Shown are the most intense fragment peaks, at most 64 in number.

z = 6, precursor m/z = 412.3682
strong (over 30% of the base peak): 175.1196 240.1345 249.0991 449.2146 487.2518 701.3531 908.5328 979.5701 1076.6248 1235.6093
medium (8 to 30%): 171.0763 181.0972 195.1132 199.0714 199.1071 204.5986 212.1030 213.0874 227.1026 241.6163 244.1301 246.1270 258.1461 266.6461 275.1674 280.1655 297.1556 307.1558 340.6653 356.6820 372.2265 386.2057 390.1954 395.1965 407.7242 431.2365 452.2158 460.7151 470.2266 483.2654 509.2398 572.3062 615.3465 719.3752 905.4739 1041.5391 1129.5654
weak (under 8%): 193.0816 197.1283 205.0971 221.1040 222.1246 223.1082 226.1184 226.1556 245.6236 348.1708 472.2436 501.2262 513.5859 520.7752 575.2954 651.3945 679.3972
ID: EGEKPDEKESGDKPEAQKPNEK, probability 90%
Mods: none | Matched intensity: 16% | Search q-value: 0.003 | From protein: Hypoxia up-regulated protein 1 (Hyou1, Q9JKR6) | Protein positions: 648-669 | Organism: Mus musculus | Residues whose order the peaks leave open: E1-K13, A16-Q17, N20-K22
Fragment annotation: y4 2+ at 244.1301 | y2-H2O at 258.1461 | y3 at 390.1954 | y7 2+ at 407.7242 | y4-NH3 at 470.2266 | y8 2+ at 472.2436 | y4 at 487.2518 | y9 2+ at 520.7752 | y5 at 615.3465

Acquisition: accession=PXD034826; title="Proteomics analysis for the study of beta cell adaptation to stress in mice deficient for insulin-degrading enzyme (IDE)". Sample: Mus musculus. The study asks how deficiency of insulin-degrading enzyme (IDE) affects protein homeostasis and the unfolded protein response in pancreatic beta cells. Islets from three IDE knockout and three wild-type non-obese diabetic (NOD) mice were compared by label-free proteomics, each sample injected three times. Recorded for this sample: strain: NOD; material: pancreatic islets. The digest was prepared with trypsin. The spectra were recorded on timsTOF. Fragments with a clear isotope pattern were recalculated as singly charged ions.